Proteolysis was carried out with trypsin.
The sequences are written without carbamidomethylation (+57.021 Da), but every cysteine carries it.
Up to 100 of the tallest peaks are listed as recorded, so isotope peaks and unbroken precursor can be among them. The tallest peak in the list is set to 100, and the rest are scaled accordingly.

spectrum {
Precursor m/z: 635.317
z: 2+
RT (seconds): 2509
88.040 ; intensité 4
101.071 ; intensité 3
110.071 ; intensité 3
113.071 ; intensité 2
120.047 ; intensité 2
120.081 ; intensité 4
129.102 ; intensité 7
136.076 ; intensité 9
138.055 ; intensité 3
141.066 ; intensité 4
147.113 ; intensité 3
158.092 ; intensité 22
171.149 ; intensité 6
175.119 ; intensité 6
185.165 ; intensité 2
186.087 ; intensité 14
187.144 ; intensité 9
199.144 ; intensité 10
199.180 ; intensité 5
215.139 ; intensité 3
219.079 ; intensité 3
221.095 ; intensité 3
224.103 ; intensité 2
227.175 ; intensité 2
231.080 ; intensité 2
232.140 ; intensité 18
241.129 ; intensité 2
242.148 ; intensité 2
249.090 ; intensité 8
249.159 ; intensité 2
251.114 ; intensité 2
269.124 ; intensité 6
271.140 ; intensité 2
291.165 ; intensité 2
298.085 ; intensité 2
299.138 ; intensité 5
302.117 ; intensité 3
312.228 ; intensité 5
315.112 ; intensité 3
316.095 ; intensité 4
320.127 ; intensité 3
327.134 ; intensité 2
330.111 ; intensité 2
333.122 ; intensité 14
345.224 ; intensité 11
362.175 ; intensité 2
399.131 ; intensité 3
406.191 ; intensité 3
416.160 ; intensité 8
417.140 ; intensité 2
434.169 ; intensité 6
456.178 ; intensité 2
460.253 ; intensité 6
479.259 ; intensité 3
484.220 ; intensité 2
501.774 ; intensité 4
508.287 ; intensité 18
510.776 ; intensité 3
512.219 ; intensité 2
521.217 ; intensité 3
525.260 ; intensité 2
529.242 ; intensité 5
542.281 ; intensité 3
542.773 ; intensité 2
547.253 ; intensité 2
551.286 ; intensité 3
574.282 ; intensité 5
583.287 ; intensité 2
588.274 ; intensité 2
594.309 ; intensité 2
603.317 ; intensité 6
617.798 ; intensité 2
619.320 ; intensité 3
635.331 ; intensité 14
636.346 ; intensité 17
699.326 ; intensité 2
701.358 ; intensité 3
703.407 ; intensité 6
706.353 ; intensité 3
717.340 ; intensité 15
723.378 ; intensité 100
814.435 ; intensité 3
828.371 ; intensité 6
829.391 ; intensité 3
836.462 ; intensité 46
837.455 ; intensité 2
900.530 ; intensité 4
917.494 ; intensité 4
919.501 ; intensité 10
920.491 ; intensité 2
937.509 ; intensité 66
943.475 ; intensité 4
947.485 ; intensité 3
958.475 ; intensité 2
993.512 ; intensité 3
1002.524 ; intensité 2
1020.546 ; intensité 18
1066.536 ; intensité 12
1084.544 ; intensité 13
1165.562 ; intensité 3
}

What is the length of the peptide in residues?
The peptide has 11 residues.

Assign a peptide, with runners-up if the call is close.
- NAM(ox)TLSQYLGR 99%

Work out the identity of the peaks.
101.071 → immonium Q
136.076 → immonium Y
158.092 → a2
175.119 → y1
186.087 → b2
187.144 → int(TL-CO)
215.139 → int(TL)
219.079 → int(AM(ox))
221.095 → int(M(ox)T-CO)
231.080 → int(M(ox)T-H2O)
232.140 → y2
249.090 → int(M(ox)T)
269.124 → b3-CH4SO
302.117 → int(AM(ox)T-H2O)
315.112 → b3-H2O
316.095 → b3-NH3
320.127 → int(AM(ox)T)
333.122 → b3
345.224 → y3
362.175 → int(M(ox)TL)
416.160 → b4-H2O
417.140 → b4-NH3
434.169 → b4
460.253 → y8-H2O^2
508.287 → y4
510.776 → y9-CH4SO^2
529.242 → b5-H2O
542.773 → y9^2
547.253 → b5
603.317 → parent-CH4SO^2
619.320 → y5-NH3
706.353 → y6-NH3
723.378 → y6
836.462 → y7
919.501 → y8-H2O
920.491 → y8-NH3
937.509 → y8
1020.546 → y9-CH4SO
1066.536 → y9-H2O
1084.544 → y9

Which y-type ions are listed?
y1, y2, y3, y4, y6, y7, y8 and y9.

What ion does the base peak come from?
m/z 723.378: y6, the last 6 residues (SQYLGR), charge 1+.